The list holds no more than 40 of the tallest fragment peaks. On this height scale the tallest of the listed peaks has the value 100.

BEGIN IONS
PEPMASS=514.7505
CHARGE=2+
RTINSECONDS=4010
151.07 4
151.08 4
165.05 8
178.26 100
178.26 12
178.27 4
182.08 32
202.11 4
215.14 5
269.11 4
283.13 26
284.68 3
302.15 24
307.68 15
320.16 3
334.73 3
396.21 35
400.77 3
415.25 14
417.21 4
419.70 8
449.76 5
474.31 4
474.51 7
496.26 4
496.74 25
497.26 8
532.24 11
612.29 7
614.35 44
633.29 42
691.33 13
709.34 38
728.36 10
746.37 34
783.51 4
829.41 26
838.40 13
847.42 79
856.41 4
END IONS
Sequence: ATFPDTLTY
Estimated probability: 99%
Competing matches: none
PTMs: none; Molecular formula: C48H69N9O16; Precursor mass error: +0.2 ppm; Explained intensity: 60%; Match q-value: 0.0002; Precursor neutral mass: 1027.486 Da
Fragment ions:
182.08	y1
283.13	y2
396.21	y3
497.26	y4
612.29	y5
709.34	y6
856.41	y7
320.16	b3
417.21	b4
532.24	b5
633.29	b6
746.37	b7
847.42	b8
691.33	y6-H2O
838.40	y7-H2O
302.15	b3-H2O
728.36	b7-H2O
829.41	b8-H2O
215.14	TL internal

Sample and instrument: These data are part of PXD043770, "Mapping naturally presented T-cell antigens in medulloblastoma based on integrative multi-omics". Organism: Homo sapiens. Tissue lysed in CHAPS buffer; HLA-I (W6/32) and HLA-II (Tü39/L243) immunoaffinity purification, TFA elution, ultrafiltration; some ZipTip C18 desalted, others direct injection; label-free DDA on Orbitrap Fusion Lumos. Sample preparation did not include digestion with a protease. Fragmentation by CID; spectra measured on Orbitrap Fusion Lumos.